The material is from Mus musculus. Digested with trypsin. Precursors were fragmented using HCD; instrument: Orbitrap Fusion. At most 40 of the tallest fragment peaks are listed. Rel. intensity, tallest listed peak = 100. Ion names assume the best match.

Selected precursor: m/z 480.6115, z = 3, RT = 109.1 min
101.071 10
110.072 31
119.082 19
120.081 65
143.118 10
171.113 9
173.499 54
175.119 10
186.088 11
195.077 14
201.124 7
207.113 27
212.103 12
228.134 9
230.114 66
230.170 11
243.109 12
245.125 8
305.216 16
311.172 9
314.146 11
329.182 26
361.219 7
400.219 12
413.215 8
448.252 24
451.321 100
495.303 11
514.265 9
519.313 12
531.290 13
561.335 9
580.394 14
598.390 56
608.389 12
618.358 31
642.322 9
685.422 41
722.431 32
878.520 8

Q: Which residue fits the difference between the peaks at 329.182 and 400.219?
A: The step is 71.037; alanine (A) has residue mass 71.037 and matches it.

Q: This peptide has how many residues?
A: 11 residues long.

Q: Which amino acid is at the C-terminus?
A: Lysine (K)

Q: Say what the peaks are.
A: 451.32 = y1; 230.11 = b2; 120.08 = imm F; 598.39 = y2; 685.42 = y3; 329.18 = b3; 305.22 = intact tag; 400.22 = b4; 212.10 = b2-18; 243.11 = internal GGQ; 186.09 = internal GQ; 314.15 = internal AGGQ; 101.07 = imm Q; 143.12 = internal VA-28; 311.17 = b3-18; 171.11 = internal VA; 514.27 = b6; 642.32 = b7; 228.13 = internal QV; 201.12 = internal LS

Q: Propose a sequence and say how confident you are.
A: TQVAGGQLSFK(+304.21)
Match probability: 99%

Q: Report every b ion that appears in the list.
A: b2, b3, b4, b6 and b7.

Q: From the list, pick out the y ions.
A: y1, y2 and y3.

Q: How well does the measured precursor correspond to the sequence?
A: m/z calculated: 480.6108. Resulting error: +1.5 ppm.

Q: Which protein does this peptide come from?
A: Ran GTPase-activating protein 1 (Rangap1, P46061), residues 16 to 26.